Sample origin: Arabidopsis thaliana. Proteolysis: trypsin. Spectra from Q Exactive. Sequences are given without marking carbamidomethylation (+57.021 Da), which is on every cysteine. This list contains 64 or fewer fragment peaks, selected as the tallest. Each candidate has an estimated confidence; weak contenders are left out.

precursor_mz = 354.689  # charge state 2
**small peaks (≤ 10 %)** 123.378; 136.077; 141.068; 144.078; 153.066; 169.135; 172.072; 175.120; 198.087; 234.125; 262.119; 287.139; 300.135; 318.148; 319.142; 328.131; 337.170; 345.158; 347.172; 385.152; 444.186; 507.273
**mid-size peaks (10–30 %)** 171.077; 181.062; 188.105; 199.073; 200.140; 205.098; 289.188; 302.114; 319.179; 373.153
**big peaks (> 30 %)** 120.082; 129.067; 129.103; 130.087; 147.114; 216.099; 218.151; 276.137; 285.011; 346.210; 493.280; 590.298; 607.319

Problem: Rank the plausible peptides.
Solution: {"TNFGAAK": "confident"}

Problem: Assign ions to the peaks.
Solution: 147.114 = y1; 218.151 = y2; 289.188 = y3; 346.210 = y4; 493.280 = y5; 607.319 = y6; 216.099 = b2; 129.103 = y1-H2O; 130.087 = y1-NH3; 200.140 = y2-H2O; 590.298 = y6-NH3; 198.087 = b2-H2O; 199.073 = b2-NH3; 345.158 = b3-H2O; 188.105 = a2; 129.067 = int. GA; 205.098 = int. FG; 234.125 = int. NF-CO; 262.119 = int. NF; 276.137 = int. FGA; 319.142 = int. NFG; 347.172 = int. FGAA; 120.082 = immonium F